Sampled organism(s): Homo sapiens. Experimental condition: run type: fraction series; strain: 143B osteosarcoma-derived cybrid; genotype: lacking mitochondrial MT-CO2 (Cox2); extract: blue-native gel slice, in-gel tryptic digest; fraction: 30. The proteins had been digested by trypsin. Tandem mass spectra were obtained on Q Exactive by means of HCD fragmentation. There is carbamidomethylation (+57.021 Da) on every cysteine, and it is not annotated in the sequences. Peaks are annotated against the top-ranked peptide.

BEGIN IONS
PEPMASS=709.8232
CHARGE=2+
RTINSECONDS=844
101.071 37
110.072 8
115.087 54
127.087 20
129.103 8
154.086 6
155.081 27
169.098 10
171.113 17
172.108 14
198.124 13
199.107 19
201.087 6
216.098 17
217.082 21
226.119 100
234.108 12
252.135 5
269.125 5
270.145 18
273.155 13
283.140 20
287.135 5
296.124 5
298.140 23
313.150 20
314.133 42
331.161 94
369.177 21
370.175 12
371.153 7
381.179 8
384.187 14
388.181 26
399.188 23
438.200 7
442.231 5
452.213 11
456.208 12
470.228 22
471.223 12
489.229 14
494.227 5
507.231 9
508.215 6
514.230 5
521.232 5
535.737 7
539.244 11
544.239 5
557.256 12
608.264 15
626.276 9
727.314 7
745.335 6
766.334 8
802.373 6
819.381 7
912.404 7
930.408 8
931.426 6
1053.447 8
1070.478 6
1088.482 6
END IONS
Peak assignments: PQ internal (226.12) | y3 (331.16) | y3-NH3 (314.13) | immonium Q (101.07) | GP internal (155.08) | y4 (388.18) | b4 (399.19) | PAE internal (298.14) | b5 (470.23) | y2-NH3 (217.08) | PAEA internal (369.18) | GPQ internal (283.14) | y3-H2O (313.15) | GP-CO internal (127.09) | b2 (199.11) | b3 (270.15) | a2 (171.11) | y2-H2O (216.10) | QTGP internal (384.19) | y5 (489.23) | PQ-CO internal (198.12) | y5-H2O (471.22) | y2 (234.11) | y4-H2O (370.18) | PAEAS internal (456.21) | b6 (557.26) | b5-H2O (452.21) | b6-H2O (539.24) | PA internal (169.10) | b7-H2O (626.28) | b4-H2O (381.18) | b10 (930.41) | b10-H2O (912.40) | y4-NH3 (371.15) | AE internal (201.09) | b8 (745.34) | b12-H2O (1070.48) | b12 (1088.48) | TGQ internal (287.14) | TGQ-H2O internal (269.13) | b3-H2O (252.14) | a5 (442.23)
Leading candidate: TPAEASSTGQTGPQS (0.99)
Modified residues: none | Chemical formula: C56H91N17O26 | Calculated mass: 1417.6321 Da | Error: -0.2 ppm | Matched intensity: 79% | Backbone bonds with an ion: 10 of 14 | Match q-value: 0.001 | Protein: Small ribosomal subunit protein mS40 (MRPS18B, Q9Y676) | Residues: 242-256 | Species: Homo sapiens | Measured neutral mass: 1417.632 Da | Specificity: one end was not made by the enzyme | Residues whose order the peaks leave open: T1-P2, S7-T8, G9-Q10, Q14-S15